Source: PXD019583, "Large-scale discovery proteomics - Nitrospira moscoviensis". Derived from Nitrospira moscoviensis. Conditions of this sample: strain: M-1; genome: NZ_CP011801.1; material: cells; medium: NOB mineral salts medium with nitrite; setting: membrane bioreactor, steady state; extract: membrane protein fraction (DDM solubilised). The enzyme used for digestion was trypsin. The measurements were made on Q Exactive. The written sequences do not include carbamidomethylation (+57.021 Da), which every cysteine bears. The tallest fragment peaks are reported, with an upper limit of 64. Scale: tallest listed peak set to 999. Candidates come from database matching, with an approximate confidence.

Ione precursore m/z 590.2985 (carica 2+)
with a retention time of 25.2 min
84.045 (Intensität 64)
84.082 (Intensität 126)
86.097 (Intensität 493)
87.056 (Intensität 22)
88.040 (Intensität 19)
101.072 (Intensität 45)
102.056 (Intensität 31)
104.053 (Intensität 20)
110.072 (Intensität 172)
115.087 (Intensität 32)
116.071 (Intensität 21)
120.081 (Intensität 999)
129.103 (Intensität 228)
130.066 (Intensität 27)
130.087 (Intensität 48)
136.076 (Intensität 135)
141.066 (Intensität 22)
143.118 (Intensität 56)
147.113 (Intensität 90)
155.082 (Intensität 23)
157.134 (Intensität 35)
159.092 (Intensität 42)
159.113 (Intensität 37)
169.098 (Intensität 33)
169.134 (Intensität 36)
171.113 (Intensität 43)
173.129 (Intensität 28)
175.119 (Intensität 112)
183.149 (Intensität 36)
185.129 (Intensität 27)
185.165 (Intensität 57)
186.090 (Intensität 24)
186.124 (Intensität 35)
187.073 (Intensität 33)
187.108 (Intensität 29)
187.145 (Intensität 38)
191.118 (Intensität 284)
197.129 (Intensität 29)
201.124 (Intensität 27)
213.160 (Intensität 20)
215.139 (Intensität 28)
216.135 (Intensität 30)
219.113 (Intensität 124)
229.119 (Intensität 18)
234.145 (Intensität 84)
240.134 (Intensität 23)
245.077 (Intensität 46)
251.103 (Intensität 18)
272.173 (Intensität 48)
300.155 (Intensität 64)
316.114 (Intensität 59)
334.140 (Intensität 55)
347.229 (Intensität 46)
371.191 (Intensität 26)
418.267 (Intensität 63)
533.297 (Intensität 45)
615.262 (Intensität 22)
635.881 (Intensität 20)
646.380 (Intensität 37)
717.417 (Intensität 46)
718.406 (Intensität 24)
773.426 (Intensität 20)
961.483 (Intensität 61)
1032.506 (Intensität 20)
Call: FADEALDALSK - 99%
Theoretical neutral mass: 1178.5819 Da | Precursor error: +0.4 ppm | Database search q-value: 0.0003 | Neutral mass: 1178.582 Da
Peaks accounted for: 84.045 (immonium E-H2O), 84.082 (immonium K-NH3), 86.097 (immonium L/I), 88.040 (immonium D), 102.056 (immonium E), 120.081 (immonium F), 129.103 (y1-H2O), 130.087 (y1-NH3), 147.113 (y1), 157.134 (internal-AL-CO), 173.129 (internal-LS-CO), 185.129 (internal-AL), 187.073 (internal-AD), 191.118 (a2), 201.124 (internal-LS), 216.135 (y2-H2O), 219.113 (b2), 229.119 (internal-LD), 234.145 (y2), 245.077 (internal-DE), 300.155 (internal-ALD), 316.114 (internal-ADE), 334.140 (b3), 347.229 (y3), 371.191 (internal-ALDA), 418.267 (y4), 533.297 (y5), 646.380 (y6), 717.417 (y7), 961.483 (y9)